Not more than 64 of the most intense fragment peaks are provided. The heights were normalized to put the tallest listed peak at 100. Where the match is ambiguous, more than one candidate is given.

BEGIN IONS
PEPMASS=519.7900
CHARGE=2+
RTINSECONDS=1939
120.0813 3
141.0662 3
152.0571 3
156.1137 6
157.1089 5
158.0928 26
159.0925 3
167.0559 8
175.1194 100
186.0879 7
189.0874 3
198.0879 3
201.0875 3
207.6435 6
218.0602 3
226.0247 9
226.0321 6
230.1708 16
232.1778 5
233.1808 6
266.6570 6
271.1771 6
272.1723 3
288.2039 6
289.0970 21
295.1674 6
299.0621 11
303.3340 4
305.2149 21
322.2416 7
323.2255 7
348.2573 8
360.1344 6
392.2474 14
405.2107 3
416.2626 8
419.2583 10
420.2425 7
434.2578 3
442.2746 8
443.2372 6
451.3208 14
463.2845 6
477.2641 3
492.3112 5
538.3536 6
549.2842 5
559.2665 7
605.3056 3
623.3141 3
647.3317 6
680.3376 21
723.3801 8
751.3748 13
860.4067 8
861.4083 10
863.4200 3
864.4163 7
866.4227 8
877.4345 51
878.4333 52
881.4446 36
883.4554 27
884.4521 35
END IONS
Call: [TMTpro]-SAC[Carbamidomethyl]GALR
Confidence in the match: firm, 98%
Modified residues: a TMTpro tag on the N-terminus and carbamidomethylation on C3; Calculated monoisotopic mass: 1037.5613 Da; Intensity explained: 38%; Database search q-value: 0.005; Measured neutral mass: 1037.565 Da
Marked peaks:
y1+ 175.1194
y2+ 288.2039
y4+ 416.2626
y6+ 647.3317
b1+ 392.2474
b2+ 463.2845
b3+ 623.3141
b4+ 680.3376
b5+ 751.3748
y1-H2O+ 157.1089
y1-NH3+ 158.0928
y2-NH3+ 271.1771
y5-NH3+ 559.2665
b3-H2O+ 605.3056
a5+ 723.3801
int AC[Carbamidomethyl]G 289.0970
int AC[Carbamidomethyl]GA 360.1344
intact tag 305.2149

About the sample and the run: Source organism: Rattus norvegicus. Sample conditions: material: whole brain. Protein digestion was performed with trypsin. Instrument = Orbitrap Fusion; fragmentation = HCD.